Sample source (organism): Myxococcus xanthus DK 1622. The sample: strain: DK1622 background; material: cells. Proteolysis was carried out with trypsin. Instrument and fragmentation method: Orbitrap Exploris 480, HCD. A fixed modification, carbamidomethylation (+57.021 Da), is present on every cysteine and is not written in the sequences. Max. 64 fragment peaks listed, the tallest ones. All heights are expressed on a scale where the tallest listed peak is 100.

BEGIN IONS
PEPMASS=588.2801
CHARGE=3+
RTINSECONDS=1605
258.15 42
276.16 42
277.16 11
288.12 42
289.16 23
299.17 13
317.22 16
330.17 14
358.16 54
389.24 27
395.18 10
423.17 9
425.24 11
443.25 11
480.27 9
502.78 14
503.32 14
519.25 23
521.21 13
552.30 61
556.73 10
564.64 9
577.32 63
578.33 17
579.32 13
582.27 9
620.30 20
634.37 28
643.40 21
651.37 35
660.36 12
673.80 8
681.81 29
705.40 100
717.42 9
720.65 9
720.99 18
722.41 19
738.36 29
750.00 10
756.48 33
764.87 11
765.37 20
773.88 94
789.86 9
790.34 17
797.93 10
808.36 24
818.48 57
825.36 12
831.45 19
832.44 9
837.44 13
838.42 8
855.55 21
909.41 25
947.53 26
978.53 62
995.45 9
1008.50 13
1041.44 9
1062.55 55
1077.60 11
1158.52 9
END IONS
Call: no peptide assigned